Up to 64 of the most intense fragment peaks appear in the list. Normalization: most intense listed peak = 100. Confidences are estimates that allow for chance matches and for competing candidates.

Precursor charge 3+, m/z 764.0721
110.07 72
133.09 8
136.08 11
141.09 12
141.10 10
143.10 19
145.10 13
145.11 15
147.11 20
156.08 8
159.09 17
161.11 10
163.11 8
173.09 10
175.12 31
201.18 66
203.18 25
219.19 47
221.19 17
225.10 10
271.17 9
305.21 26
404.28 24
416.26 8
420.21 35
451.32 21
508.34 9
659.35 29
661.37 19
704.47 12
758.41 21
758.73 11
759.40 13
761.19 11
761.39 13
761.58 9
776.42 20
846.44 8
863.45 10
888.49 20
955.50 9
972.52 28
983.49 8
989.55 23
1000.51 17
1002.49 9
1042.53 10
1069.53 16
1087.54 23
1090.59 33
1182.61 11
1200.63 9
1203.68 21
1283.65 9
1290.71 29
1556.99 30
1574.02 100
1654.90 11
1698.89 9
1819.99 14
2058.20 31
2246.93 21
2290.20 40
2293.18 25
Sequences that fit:
1. NNK[iTRAQ8plex]DSHSLTTNIMEILR (99%)
Theoretical neutral mass: 2289.2054 Da
Precursor error: -4.8 ppm
Backbone bonds with an ion: 9 of 16
Source protein: Fibrinogen alpha chain (FGA, P02671)
Organism: Homo sapiens
Precursor neutral mass: 2289.194 Da
Order not shown by the fragments: N1-D4, N11-I12, M13-L16
Annotated peaks:
imm(H)	110.07
y1	175.12
y2-17	271.17
whole tag	305.21
y5	661.37
precursor-17^3+	758.41
b4-17	759.40
b4	776.42
b5	863.45
y7	888.49
y8-17	972.52
b6-17	983.49
y8	989.55
b6	1000.51
b7-18	1069.53
b7	1087.54
y9	1090.59
b8-18	1182.61
b8	1200.63
y10	1203.68
y11	1290.71

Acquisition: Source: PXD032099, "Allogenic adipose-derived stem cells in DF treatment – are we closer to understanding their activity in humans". Material from Homo sapiens was analysed. Conditions of this sample: material: wound scraping; clinical group: neuropathic diabetic foot ulcer. Proteins were cut into peptides with trypsin. Data acquired on Q Exactive. Fragments with a clear isotope pattern were recalculated as singly charged ions.